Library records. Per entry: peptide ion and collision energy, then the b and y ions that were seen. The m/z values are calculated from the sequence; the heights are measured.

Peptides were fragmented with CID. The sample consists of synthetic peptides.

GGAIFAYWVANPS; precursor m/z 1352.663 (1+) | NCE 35
BEGIN PEAKS
517.28; 1 b6
673.33; 4 y6
680.34; 5 b7
836.39; 2 y7
866.42; 16 b8
965.49; 41 b9
1036.53; 40 b10
1150.57; 100 b11
1247.62; 11 b12
END PEAKS

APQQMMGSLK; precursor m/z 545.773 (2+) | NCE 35
BEGIN PEAKS
169.10; 2 b2
260.20; 2 y2
297.16; 1 b3
347.23; 3 y3
404.25; 15 y4
425.21; 5 b4
461.73; 12 y8²⁺
510.25; 100 y9²⁺
535.29; 16 y5
556.25; 3 b5
666.33; 19 y6
687.30; 4 b6
744.32; 2 b7
794.39; 20 y7
922.45; 17 y8
944.43; 3 b9
END PEAKS

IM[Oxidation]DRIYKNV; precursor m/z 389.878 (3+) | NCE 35
BEGIN PEAKS
180.62; 11 y3²⁺
232.13; 2 y2
261.13; 3 b2
266.63; 2 b4²⁺
323.17; 2 b5²⁺
360.22; 2 y3
376.15; 2 b3
396.74; 4 y6²⁺
404.70; 2 b6²⁺
454.25; 37 y7²⁺
468.75; 9 b7²⁺
523.29; 3 y4
525.77; 5 b8²⁺
527.77; 100 y8²⁺
532.25; 2 b4
808.40; 2 b6
END PEAKS

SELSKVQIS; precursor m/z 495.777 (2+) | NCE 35
BEGIN PEAKS
217.08; 62 b2
219.13; 21 y2
330.17; 24 b3
331.20; 4 y6²⁺
347.19; 5 y3
386.71; 7 b7²⁺
387.74; 18 y7²⁺
417.20; 12 b4
443.26; 77 b8²⁺
446.26; 8 y4
452.26; 2 y8²⁺
545.29; 9 b5
574.36; 15 y5
644.36; 9 b6
661.39; 63 y6
772.42; 53 b7
774.47; 100 y7
885.50; 9 b8
END PEAKS

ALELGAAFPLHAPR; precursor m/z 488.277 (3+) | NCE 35
BEGIN PEAKS
185.13; 10 b2
314.17; 9 b3
345.71; 6 y6²⁺
419.24; 15 y7²⁺
427.26; 17 b4
454.76; 14 y8²⁺
518.79; 79 y10²⁺
555.31; 3 b6
575.33; 22 y11²⁺
593.35; 3 y5
626.35; 4 b7
639.85; 100 y12²⁺
690.40; 2 y6
END PEAKS

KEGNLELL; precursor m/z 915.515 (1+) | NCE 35
BEGIN PEAKS
429.21; 3 b4
542.29; 16 b5
658.38; 2 y6
671.34; 48 b6
784.42; 100 b7
787.42; 6 y7
END PEAKS